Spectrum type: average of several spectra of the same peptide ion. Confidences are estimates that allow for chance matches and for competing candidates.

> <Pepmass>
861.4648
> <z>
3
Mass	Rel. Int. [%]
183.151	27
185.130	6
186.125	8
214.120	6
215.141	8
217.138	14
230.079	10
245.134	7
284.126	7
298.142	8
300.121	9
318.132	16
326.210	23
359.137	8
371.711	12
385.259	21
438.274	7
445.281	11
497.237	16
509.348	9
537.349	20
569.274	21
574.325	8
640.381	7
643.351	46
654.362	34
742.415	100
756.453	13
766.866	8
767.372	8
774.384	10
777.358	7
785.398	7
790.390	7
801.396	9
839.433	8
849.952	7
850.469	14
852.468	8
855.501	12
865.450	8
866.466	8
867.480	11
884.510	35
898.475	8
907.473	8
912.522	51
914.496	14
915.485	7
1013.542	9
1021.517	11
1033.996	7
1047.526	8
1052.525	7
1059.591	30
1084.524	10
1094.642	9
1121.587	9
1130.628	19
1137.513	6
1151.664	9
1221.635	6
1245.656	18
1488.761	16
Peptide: MLGKNVLQPIGWDAFGLPAEGAAVK
Estimated confidence: very high, 99%
Modifications: none
Molecular formula: C119H188N30O32S
Calculated mass: 2581.3727 Da
Cleavages seen: 13 of 24
From protein: Leucine--tRNA ligase (leuS, P07813)
Species: Escherichia coli
Residues whose order the peaks leave open: M1-L2, G3-L7, P9-I10, P18-A19, G21-K25
Matched peaks: 186.13 internal-GK | 214.12 internal-NV | 217.14 a2 | 245.13 b2 | 298.14 internal-PAE | 359.14 internal-GWD | 371.71 y8++ | 438.27 internal-VLQP | 445.28 y5 | 497.24 internal-PAEGAA | 569.27 internal-PIGWD | 574.33 y6 | 742.42 y8 | 756.45 b7 | 849.95 y17++ | 855.50 y9 | 867.48 b8-NH3 | 884.51 b8 | 912.52 y10 | 1059.59 y11 | 1094.64 b10 | 1130.63 y12 | 1151.66 b11 | 1245.66 y13 | 1488.76 y15

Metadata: The sample originates from Escherichia coli. Spectra were acquired by HCD fragmentation.